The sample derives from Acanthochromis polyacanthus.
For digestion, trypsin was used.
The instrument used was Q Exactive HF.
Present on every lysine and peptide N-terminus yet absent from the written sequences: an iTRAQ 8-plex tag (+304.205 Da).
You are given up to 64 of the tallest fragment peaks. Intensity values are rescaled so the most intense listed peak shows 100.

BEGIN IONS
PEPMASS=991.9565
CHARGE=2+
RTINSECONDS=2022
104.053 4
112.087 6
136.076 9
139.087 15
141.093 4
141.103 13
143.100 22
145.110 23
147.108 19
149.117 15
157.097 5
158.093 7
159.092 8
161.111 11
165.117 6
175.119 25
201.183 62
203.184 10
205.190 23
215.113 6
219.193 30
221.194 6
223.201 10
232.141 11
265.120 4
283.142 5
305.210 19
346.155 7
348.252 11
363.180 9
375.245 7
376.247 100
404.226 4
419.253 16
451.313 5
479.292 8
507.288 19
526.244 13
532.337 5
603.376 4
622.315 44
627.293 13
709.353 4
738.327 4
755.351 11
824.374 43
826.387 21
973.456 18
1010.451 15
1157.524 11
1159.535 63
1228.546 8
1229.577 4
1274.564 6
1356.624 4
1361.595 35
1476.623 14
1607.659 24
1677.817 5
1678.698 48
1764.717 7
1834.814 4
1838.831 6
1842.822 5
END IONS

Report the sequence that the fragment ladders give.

Given a precursor m/z of 991.9565 and a charge of 2+, the neutral mass equals 1981.898 Da.

y ladder from the C-terminus, baseline water + proton = 19.018:
y1 175.119: +156.101 = R
y2 232.141: +57.022 = G
y3 363.180: +131.039 = M
y4 526.244: +163.064 = Y
y5 627.293: +101.049 = T
y6 755.351: +128.058 = Q
y7 826.387: +71.036 = A
y8 973.456: +147.069 = F
y9 1159.535: +186.079 = W
y10 1274.564: +115.029 = D
y11 1361.595: +87.031 = S
y12 1476.623: +115.028 = D
y13 1607.659: +131.036 = M
Final y -> MH+: 375.25 = A with the terminal +304.21

b series read N-terminus first; origin at a proton (1.007):
b1 376.247: +375.240 = A with the terminal +304.21
b2 507.288: +131.041 = M
b3 622.315: +115.027 = D
b4 709.353: +87.038 = S
b5 824.374: +115.021 = D
b6 1010.451: +186.077 = W
b7 1157.524: +147.073 = F
b9 1356.624: +199.100 = a gap (could be A + Q, in either order)

The peptide assignment is AMDSDWFAQTYMGR, for which the calculated mass is 1981.897 Da.

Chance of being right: 0.99
What each peak is:
104.053 → M immonium
112.087 → R-NH3 immonium
136.076 → Y immonium
158.093 → y1-NH3
159.092 → W immonium
175.119 → y1
215.113 → y2-NH3
232.141 → y2
265.120 → int. TY
346.155 → y3-NH3
348.252 → a1
363.180 → y3
376.247 → b1
479.292 → a2
507.288 → b2
526.244 → y4
622.315 → b3
627.293 → y5
709.353 → b4
738.327 → y6-NH3
755.351 → y6
824.374 → b5
826.387 → y7
973.456 → y8
1010.451 → b6
1157.524 → b7
1159.535 → y9
1274.564 → y10
1356.624 → b9
1361.595 → y11
1476.623 → y12
1607.659 → y13